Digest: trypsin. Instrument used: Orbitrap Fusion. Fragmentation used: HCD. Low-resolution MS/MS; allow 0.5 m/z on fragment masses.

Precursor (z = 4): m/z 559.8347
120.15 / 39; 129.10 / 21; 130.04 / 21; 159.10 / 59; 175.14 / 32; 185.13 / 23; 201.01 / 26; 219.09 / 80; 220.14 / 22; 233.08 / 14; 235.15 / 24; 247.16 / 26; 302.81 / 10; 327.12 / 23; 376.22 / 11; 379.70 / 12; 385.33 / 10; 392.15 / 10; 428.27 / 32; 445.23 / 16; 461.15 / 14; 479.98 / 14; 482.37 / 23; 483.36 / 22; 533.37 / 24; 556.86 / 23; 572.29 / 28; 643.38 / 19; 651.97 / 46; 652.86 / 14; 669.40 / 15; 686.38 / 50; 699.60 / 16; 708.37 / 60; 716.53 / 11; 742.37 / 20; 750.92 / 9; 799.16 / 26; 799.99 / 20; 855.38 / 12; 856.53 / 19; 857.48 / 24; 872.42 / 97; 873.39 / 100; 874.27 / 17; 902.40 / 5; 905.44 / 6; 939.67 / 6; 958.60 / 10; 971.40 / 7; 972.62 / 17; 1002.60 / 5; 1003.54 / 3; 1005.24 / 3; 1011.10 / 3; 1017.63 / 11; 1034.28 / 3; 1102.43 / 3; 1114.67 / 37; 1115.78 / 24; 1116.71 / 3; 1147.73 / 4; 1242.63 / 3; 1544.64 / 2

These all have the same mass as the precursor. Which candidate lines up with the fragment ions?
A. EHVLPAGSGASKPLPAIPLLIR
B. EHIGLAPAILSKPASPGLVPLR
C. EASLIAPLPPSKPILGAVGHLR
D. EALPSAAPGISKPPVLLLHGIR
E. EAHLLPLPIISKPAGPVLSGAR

EALPSAAPGISKPPVLLLHGIR, option D.

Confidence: 0.99
Assignments: 175.14 -> y1 | 201.01 -> b2 | 327.12 -> y3-18 | 482.37 -> y4 | 556.86 -> y16^3 | 699.60 -> b15-18^2 | 708.37 -> y6 | 750.92 -> y14^2 | 799.16 -> y15^2 | 1017.63 -> y9 | 1114.67 -> y10 | 1115.78 -> y10 13C | 1242.63 -> y11